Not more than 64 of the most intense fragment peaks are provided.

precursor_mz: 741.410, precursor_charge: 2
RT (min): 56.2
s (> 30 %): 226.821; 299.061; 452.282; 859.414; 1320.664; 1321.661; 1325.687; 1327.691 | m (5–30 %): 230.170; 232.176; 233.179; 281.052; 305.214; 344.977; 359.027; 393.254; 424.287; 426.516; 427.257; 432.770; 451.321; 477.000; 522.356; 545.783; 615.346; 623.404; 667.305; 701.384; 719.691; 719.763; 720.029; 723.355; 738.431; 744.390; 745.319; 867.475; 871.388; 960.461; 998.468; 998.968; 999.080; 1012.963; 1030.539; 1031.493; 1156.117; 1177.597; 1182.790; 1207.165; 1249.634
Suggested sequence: [TMTpro]-FYEDTAK[TMTpro] - 99%
Calculated monoisotopic mass: 1480.8059 Da | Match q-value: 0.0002 | Observed mass: 1480.805 Da
Peak identities:
| m/z | ion |
|---|---|
| 859.414 | b4 |
| 452.282 | b1 |
| 623.404 | y3 |
| 1030.539 | y6 |
| 451.321 | y1 |
| 738.431 | y4 |
| 522.356 | y2 |
| 744.390 | b3 |
| 305.214 | cleaved tag |
| 1031.493 | b6 |
| 615.346 | b2 |
| 424.287 | a1 |
| 960.461 | b5 |
| 867.475 | y5 |

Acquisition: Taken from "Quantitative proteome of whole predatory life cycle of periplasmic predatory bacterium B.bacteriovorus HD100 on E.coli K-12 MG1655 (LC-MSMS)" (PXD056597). Sampled organism(s): Bdellovibrio bacteriovorus HD100. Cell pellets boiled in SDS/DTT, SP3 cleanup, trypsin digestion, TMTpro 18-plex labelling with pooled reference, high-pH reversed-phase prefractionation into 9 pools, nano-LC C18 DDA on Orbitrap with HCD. Recorded for this sample: strain: HD100 and K-12 MG1655; material: cell pellet; genotype: wild type; medium: Ca/HEPES buffer. The peptides come from proteins digested with trypsin. Analysis was carried out on Orbitrap Fusion Lumos.